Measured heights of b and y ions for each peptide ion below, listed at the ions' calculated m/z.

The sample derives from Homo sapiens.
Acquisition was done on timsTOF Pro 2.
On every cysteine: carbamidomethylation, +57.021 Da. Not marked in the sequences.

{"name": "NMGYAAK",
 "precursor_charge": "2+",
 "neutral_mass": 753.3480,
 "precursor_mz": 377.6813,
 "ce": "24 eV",
 "mz": [640.312, 509.272, 452.250, 289.187, 218.150],
 "intensity": [11, 100, 39, 6, 8],
 "ion": ["y6", "y5", "y4", "y3", "y2"]}

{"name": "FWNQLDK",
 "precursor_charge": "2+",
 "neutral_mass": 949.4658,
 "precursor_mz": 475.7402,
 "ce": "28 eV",
 "mz": [804.367, 803.405, 689.341, 617.325, 576.257, 503.282, 448.198, 375.224, 334.155, 262.140],
 "intensity": [15, 53, 7, 100, 9, 6, 11, 9, 14, 11],
 "ion": ["b6", "y6", "b5", "y5", "b4", "y4", "b3", "y3", "b2", "y2"]}

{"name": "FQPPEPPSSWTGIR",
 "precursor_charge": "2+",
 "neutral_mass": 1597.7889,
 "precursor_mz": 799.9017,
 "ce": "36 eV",
 "mz": [1323.669, 1226.616, 1000.521, 967.452, 903.468, 632.352, 599.282, 276.134],
 "intensity": [73, 100, 94, 38, 19, 73, 94, 52],
 "ion": ["y12", "y11", "y9", "b9", "y8", "y5", "b5", "b2"]}

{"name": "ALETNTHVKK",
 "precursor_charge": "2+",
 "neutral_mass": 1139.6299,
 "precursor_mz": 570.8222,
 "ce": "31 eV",
 "mz": [994.532, 956.516, 866.437, 827.473, 767.368, 726.426, 630.309, 612.383, 511.335, 314.171],
 "intensity": [61, 66, 44, 100, 75, 65, 32, 76, 46, 56],
 "ion": ["b9", "y8", "b8", "y7", "b7", "y6", "b6", "y5", "y4", "b3"]}

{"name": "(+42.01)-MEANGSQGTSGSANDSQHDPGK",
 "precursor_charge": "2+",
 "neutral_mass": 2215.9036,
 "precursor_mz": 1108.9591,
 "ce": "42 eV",
 "mz": [1457.625, 1212.524, 1068.470, 918.362, 768.363, 301.187],
 "intensity": [42, 100, 47, 81, 72, 39],
 "ion": ["y15", "y12", "y10", "b9", "y7", "y3"]}

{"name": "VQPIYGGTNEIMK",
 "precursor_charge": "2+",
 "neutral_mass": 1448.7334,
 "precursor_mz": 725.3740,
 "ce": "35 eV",
 "mz": [1303.635, 1172.595, 1059.510, 930.468, 634.323, 520.280, 391.237, 325.187, 278.153],
 "intensity": [50, 25, 41, 79, 100, 11, 58, 83, 84],
 "ion": ["b12", "b11", "b10", "b9", "y5", "y4", "y3", "b3", "y2"]}

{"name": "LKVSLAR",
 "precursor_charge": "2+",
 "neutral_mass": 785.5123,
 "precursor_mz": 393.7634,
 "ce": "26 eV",
 "mz": [673.436, 545.341, 446.272, 359.240, 341.255, 246.156, 242.186],
 "intensity": [47, 100, 49, 5, 6, 7, 8],
 "ion": ["y6", "y5", "y4", "y3", "b3", "y2", "b2"]}

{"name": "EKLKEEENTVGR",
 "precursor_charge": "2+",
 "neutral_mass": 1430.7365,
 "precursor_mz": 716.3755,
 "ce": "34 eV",
 "mz": [1174.606, 1061.522, 933.427, 804.385, 675.342, 546.299, 371.229],
 "intensity": [48, 24, 56, 62, 40, 13, 100],
 "ion": ["y10", "y9", "y8", "y7", "y6", "y5", "b3"]}